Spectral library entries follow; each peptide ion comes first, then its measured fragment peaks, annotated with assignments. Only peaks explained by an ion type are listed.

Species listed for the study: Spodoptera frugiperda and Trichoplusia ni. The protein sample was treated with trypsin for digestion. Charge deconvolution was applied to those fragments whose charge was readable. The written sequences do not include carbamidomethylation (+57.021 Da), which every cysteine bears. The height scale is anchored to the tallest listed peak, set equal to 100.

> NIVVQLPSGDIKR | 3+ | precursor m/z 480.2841
171.150 ... 5 int(VV-CO)
175.119 ... 4 y1
199.145 ... 4 int(VV)
200.140 ... 36 a2
211.109 ... 2 b2-NH3
214.155 ... 5 int(QL-CO)
228.134 ... 22 b2
242.149 ... 2 int(QL)
309.192 ... 1 b3-H2O
327.203 ... 21 b3
341.219 ... 2 int(VQL)
416.298 ... 5 y3
426.272 ... 1 b4
440.287 ... 1 int(IVVQ)
470.222 ... 1 int(PSGDI)
498.288 ... 3 y9-H2O^2
507.290 ... 1 y9^2
556.825 ... 2 y10^2
588.346 ... 4 y5
675.382 ... 9 y6
754.417 ... 4 y7-H2O
772.432 ... 100 y7
885.517 ... 24 y8
996.544 ... 3 y9-NH3
1013.578 ... 9 y9
1023.552 ... 1 b10
1211.710 ... 2 y11
Probability: 98%